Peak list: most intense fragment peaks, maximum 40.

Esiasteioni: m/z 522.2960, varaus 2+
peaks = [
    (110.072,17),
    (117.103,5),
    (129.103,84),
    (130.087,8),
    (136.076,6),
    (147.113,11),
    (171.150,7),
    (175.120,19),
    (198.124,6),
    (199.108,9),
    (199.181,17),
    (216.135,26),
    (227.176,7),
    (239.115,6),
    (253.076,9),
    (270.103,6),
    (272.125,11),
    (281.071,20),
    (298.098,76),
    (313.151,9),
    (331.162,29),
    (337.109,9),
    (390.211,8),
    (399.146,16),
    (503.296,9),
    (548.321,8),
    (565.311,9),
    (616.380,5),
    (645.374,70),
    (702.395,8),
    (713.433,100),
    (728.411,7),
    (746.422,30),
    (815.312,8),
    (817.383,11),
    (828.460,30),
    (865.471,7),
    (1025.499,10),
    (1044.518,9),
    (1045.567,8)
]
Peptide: SKDPLLSQR
Certainty: 0.99
Close rivals: none close
Mods: none | Formula: C44H78N14O15 | Error: +0.3 ppm | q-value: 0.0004 | From protein: Nucleolar protein 12 (Nol12, Q8BG17) | Protein positions: 154-162 | Precursor neutral mass: 1042.577 Da | Order not fixed by the main ion series: S1-K2, S7-Q8
Matched peaks: 175.120: y(1) | 390.211: y(3) | 503.296: y(4) | 616.380: y(5) | 713.433: y(6) | 828.460: y(7) | 216.135: b(2) | 331.162: b(3) | 198.124: b(2)-H2O | 199.108: b(2)-NH3 | 313.151: b(3)-H2O

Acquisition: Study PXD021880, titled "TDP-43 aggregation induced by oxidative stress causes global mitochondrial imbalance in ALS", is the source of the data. Material from Mus musculus was analysed. Digestion of the proteins employed trypsin. What were the spectra measured on? Q Exactive HF. Fragment m/z values are singly charged equivalents where a charge could be assigned, and as recorded otherwise.